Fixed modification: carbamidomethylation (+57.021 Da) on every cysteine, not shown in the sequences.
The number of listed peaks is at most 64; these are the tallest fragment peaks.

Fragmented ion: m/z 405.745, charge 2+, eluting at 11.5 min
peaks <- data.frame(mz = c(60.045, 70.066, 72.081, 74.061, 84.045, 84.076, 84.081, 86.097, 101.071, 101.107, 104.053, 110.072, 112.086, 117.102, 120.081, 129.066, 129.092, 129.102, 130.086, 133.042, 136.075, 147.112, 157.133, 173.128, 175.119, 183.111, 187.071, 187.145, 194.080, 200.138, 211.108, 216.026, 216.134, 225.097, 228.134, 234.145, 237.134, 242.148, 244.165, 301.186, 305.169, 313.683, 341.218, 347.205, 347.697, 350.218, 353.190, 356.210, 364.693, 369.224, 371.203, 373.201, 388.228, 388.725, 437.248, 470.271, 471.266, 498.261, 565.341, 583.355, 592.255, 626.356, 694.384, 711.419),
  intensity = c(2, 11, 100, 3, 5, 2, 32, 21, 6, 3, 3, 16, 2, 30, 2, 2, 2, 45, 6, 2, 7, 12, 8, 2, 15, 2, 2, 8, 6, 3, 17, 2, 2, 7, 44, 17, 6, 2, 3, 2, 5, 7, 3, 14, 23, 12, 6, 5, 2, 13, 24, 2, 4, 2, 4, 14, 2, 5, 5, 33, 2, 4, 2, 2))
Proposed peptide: VQIVHSK [0.99]
Elemental formula: C36H63N11O10 | Calculated monoisotopic mass: 809.4759 Da | Share of listed intensity explained: 75% | Backbone bonds with an ion: 6 of 6 | Measured neutral mass: 809.475 Da | Order not shown by the fragments: none
Explained peaks: 147.112 y1, 234.145 y2, 371.203 y3, 470.271 y4, 583.355 y5, 711.419 y6, 356.210 y6(2+), 228.134 b2, 341.218 b3, 129.102 y1-H2O, 130.086 y1-NH3, 216.134 y2-H2O, 353.190 y3-H2O, 565.341 y5-H2O, 694.384 y6-NH3, 347.205 y6-H2O(2+), 347.697 y6-NH3(2+), 211.108 b2-NH3, 200.138 a2, 225.097 int(HS), 237.134 int(VH), 242.148 int(QI), 350.218 int(IVH), 437.248 int(IVHS), 60.045 imm S, 72.081 imm V, 84.045 imm Q-NH3, 84.081 imm K-NH3, 86.097 imm L/I, 101.071 imm Q, 101.107 imm K, 110.072 imm H

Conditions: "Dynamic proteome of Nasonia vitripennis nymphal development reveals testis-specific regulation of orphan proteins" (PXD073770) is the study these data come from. The sample was sourced from Nasonia vitripennis. The sample was digested using trypsin. MS used: Q Exactive HF.